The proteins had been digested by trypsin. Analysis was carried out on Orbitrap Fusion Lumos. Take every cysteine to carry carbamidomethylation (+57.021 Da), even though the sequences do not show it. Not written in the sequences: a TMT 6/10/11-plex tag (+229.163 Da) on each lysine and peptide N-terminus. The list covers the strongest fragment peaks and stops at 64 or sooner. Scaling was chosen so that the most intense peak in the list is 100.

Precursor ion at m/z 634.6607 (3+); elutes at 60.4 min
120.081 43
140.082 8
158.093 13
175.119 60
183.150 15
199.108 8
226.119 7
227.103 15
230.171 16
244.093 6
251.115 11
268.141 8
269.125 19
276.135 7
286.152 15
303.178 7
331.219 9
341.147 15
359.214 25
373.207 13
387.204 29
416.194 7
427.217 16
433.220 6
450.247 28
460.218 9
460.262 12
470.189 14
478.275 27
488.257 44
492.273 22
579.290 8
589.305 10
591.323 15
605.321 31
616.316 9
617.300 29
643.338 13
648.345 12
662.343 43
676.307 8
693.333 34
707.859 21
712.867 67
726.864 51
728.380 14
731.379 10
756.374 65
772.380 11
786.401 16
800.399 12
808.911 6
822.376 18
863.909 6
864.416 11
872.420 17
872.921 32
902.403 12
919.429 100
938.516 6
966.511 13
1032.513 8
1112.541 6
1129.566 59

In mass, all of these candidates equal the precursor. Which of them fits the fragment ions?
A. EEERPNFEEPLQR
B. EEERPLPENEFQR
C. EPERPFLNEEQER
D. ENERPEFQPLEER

It's B: EEERPLPENEFQR. b and y ions matched to peaks: 13 for A, 22 for B, 4 for C and 5 for D.

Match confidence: 99%
Ions assigned: 120.081 (F immonium), 158.093 (y_1-NH3), 175.119 (y_1), 199.108 (internal PE-CO), 227.103 (internal PE), 230.171 (whole tag), 244.093 (internal EN), 276.135 (internal FQ), 286.152 (y_2-NH3), 303.178 (y_2), 331.219 (a_1), 341.147 (internal PEN), 359.214 (b_1), 387.204 (b_4++), 427.217 (b_5-NH3++), 433.220 (y_3-NH3), 450.247 (y_3), 460.218 (y_7++), 460.262 (a_2), 470.189 (internal PENE), 488.257 (b_2), 492.273 (b_6++), 579.290 (y_4), 589.305 (a_3), 605.321 (b_8++), 617.300 (b_3), 643.338 (y_10++), 662.343 (b_9++), 676.307 (y_5-NH3), 693.333 (y_5), 707.859 (y_11++), 726.864 (b_10++), 756.374 (b_4-NH3), 772.380 (y_12++), 800.399 (b_11++), 822.376 (y_6), 902.403 (y_7-NH3), 919.429 (y_7), 966.511 (b_6-NH3), 1032.513 (y_8), 1112.541 (y_9-NH3), 1129.566 (y_9)